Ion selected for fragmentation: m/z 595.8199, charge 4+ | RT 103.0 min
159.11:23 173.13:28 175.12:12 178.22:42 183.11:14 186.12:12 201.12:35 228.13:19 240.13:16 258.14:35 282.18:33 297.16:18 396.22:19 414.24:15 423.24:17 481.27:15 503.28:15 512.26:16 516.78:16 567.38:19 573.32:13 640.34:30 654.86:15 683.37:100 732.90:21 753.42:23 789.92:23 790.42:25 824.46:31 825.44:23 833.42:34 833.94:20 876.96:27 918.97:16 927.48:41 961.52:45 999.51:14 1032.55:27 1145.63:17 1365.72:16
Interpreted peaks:
503.28  y4
640.34  y5 +H
753.42  y6 +I
824.46  y7 +A
961.52  y8 +H
481.27  y8(2+)
1032.55  y9 +A
516.78  y9(2+)
1145.63  y10 +L
573.32  y10(2+)
654.86  y11(2+) +Y
1365.72  y12 +G
683.37  y12(2+)
732.90  y13(2+) +V
789.92  y14(2+) +N
876.96  y16(2+) +SS
927.48  y17(2+) +T
201.12  b2 +IS
258.14  y2-H2O
918.97  y17-NH3(2+)
183.11  b2-H2O
282.18  b3-H2O
173.13  a2
228.13  int QV
790.42  y14(2+) 13C
Best candidate: ISVAGVTSSNVGYLAHAIHQVT(fo)K [probable]
Chemical formula: C105H170N30O33
Monoisotopic mass: 2379.2547 Da
Explained intensity: 69%
Bond coverage: 14 of 22
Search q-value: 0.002
From protein: Aspartate aminotransferase, mitochondrial (GOT2, P00505)
Position in protein: 408-430
Organism: Homo sapiens
Measured neutral mass: 2379.250 Da
Order taken from the database: I1-S2, V3-V6, Q20-K23

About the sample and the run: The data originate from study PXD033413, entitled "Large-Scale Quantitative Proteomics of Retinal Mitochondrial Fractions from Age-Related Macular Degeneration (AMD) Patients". The sample was prepared from Homo sapiens. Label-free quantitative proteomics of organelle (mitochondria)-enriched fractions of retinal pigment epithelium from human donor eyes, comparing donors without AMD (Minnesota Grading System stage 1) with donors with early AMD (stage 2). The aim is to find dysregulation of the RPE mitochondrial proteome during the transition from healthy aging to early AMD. The sample: material: retinal pigment epithelium, organelle-enriched fraction; clinical group: early AMD (Minnesota Grading System stage 2). Digestion protease: trypsin. Measurements were performed with Orbitrap Fusion Lumos as the instrument.